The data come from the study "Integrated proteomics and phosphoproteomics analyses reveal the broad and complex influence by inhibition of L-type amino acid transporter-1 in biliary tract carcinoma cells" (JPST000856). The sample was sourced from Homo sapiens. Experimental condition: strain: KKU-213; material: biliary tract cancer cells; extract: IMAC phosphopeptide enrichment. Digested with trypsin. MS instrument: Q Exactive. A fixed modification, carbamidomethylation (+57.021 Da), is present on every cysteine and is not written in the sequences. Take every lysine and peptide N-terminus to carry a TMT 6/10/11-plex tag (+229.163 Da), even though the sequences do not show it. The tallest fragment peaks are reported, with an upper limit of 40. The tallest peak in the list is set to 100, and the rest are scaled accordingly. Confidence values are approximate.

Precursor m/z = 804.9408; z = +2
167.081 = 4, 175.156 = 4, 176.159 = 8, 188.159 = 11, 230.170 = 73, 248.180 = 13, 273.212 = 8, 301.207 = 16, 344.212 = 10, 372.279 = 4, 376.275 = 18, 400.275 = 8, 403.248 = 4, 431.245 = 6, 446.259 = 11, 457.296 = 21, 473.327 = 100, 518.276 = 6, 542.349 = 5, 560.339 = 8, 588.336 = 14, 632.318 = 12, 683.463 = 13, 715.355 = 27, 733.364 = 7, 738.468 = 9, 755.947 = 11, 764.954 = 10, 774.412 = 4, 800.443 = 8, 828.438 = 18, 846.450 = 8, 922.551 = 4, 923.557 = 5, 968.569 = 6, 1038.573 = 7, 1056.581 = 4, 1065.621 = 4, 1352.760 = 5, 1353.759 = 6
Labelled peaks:
376.28 y1 +K
473.33 y2 +P
683.46 y4 +PI
344.21 b1 +N
431.25 b2 +S
518.28 b3 +S
632.32 b4 +N
715.36 b5-H3PO4
828.44 b6-H3PO4
1038.57 b8-H3PO4
403.25 a2
755.95 prec-H3PO4^2
230.17 intact tag
First choice: NSSNT[Phospho]LPIPK, 0.99
Formula: C62[13C]8H120N15[15N]2O23P; Calculated mass: 1607.8690 Da; Share of listed intensity explained: 59%; Cleavages seen: 7 of 9; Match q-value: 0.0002; Protein: Collagen alpha-1(XVII) chain (COL17A1, Q9UMD9); Position in protein: 178-187; Protein's organism: Homo sapiens; Measured neutral mass: 1607.867 Da